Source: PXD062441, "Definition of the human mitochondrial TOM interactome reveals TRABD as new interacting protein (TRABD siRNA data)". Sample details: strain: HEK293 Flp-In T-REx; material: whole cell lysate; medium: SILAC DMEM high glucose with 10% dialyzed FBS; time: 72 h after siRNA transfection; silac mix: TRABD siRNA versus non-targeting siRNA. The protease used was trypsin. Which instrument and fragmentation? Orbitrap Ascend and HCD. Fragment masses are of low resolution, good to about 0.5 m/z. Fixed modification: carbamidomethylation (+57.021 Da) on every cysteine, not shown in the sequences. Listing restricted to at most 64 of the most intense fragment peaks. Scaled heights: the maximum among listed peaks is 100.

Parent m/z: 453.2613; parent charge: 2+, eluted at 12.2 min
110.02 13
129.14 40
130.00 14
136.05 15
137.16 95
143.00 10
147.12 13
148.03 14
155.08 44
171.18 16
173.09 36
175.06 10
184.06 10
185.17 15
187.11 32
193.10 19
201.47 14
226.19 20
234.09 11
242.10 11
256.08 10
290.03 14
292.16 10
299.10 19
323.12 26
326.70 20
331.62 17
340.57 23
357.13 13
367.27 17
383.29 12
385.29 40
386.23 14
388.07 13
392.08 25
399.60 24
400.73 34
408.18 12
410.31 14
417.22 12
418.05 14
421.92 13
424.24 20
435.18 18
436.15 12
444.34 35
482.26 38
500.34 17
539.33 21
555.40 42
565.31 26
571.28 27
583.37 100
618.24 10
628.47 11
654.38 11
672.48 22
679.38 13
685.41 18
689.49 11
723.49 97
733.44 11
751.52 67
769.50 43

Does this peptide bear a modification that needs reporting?
Yes, the peptide is modified: a heavy SILAC label on R3 and a heavy SILAC label on K8.

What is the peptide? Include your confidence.
SIR(+10)DTPAK(+8)
Match confidence: high, 99%

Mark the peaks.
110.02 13 unassigned
129.14 40 unassigned
130.00 14 unassigned
136.05 15 unassigned
137.16 95 y1-H2O
143.00 10 unassigned
147.12 13 unassigned
148.03 14 unassigned
155.08 44 y1
171.18 16 unassigned
173.09 36 a2
175.06 10 unassigned
184.06 10 unassigned
185.17 15 unassigned
187.11 32 unassigned
193.10 19 unassigned
201.47 14 unassigned
226.19 20 y2
234.09 11 unassigned
242.10 11 unassigned
256.08 10 unassigned
290.03 14 unassigned
292.16 10 unassigned
299.10 19 unassigned
323.12 26 y3
326.70 20 unassigned
331.62 17 unassigned
340.57 23 unassigned
357.13 13 unassigned
367.27 17 b3
383.29 12 unassigned
385.29 40 unassigned
386.23 14 unassigned
388.07 13 unassigned
392.08 25 unassigned
399.60 24 unassigned
400.73 34 unassigned
408.18 12 unassigned
410.31 14 unassigned
417.22 12 unassigned
418.05 14 unassigned
421.92 13 unassigned
424.24 20 y4
435.18 18 unassigned
436.15 12 unassigned
444.34 35 parent-H2O^2
482.26 38 b4
500.34 17 unassigned
539.33 21 y5
555.40 42 unassigned
565.31 26 b5-H2O
571.28 27 unassigned
583.37 100 b5
618.24 10 unassigned
628.47 11 unassigned
654.38 11 unassigned
672.48 22 unassigned
679.38 13 unassigned
685.41 18 unassigned
689.49 11 unassigned
723.49 97 unassigned
733.44 11 b7-H2O
751.52 67 b7
769.50 43 unassigned

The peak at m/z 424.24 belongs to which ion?
m/z 424.24 is due to y4, that is, the last 4 residues (TPAK), charge 1+.

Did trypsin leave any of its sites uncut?
It has none.